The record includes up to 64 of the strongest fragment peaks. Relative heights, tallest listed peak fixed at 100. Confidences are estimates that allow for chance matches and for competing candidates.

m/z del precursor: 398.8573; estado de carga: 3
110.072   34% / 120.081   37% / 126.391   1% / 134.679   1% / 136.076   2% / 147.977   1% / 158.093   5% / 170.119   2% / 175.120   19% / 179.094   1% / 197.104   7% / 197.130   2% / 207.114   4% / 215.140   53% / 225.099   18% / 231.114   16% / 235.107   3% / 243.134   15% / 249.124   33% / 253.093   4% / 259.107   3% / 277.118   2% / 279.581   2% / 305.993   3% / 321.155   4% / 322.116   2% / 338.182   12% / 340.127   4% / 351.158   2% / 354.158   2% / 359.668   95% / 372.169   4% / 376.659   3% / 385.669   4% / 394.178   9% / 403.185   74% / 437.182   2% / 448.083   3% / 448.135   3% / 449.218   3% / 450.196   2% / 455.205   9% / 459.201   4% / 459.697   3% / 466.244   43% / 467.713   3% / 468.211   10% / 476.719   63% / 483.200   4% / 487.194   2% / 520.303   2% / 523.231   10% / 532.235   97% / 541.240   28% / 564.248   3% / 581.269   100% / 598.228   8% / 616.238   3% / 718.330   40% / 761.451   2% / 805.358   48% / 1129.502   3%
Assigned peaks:
ion	m/z
y1 +R	175.12
y2 +Y	338.18
y3 +Q	466.24
y4 +D	581.27
y5 +H	718.33
y5^2	359.67
y6 +S	805.36
y6^2	403.19
y7^2 +F	476.72
y8^2 +E	541.24
b2 +LE	243.13
y1-NH3	158.09
y2-NH3	321.16
y3-NH3	449.22
y4-NH3	564.25
y5-NH3^2	351.16
y6-H2O^2	394.18
y7-H2O^2	467.71
y8-H2O^2	532.24
a2	215.14
internal SH-CO	197.10
internal FS-CO	207.11
internal SH	225.10
internal FS	235.11
internal EF-CO	249.12
internal HD	253.09
internal EF-H2O	259.11
internal EF	277.12
internal SHD-H2O	322.12
internal SHD	340.13
internal FSH-H2O	354.16
internal FSH	372.17
internal FSHD	487.19
immonium H	110.07
immonium F	120.08
immonium Y	136.08
Best hit: LEFSHDQYR
Confidence: 99%
PTMs: none
Molecular formula: C53H75N15O17
Calculated mass: 1193.5465 Da
Mass error: +3.0 ppm
Share of listed intensity explained: 90%

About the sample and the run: Organism: Homo sapiens. Spectra were acquired by HCD fragmentation.